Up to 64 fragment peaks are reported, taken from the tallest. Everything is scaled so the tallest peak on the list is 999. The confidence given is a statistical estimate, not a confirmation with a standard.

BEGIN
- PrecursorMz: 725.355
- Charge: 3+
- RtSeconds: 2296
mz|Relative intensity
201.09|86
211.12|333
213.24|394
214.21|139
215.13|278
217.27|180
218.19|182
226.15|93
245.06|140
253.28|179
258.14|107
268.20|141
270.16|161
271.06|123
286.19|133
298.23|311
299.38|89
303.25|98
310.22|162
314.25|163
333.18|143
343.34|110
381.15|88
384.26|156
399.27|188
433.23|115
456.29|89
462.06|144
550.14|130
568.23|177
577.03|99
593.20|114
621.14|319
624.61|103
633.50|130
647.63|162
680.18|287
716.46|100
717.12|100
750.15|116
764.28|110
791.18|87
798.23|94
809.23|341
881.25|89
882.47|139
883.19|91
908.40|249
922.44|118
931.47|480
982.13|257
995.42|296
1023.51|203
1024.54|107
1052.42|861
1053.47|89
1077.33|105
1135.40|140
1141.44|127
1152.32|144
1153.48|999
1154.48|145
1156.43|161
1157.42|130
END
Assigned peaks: y4 at 550.14, y5 at 621.14, y6 at 750.15, y7 at 881.25, y9 at 1156.43, y14(2+) at 882.47, b2 at 213.24, b3 at 314.25, a3 at 286.19, b11(2+) or y10(2+) at 647.63, y9+i at 1157.42
Assignment: IVTPAVYHHFQMEAPRYD
Confidence: strong
Chemical formula: C100H144N26O27S
Calculated monoisotopic mass: 2173.0415 Da
Bond coverage: 8 of 17
Protein's organism: Bacillus subtilis
Precursor neutral mass: 2173.043 Da
Residues the ladder does not order: I1-V2, A5-H9, F10-Q11, P15-D18

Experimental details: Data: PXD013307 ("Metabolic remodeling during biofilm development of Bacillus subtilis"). Organism of origin: Bacillus subtilis subsp. subtilis NCIB 3610 = ATCC 6051 = DSM 10. Recorded for this sample: strain: NCIB 3610; material: pellicle biofilm cells; time: 32 h. The protein sample was treated with trypsin for digestion. Fragmented by HCD. Fragment tolerance: 0.5 m/z.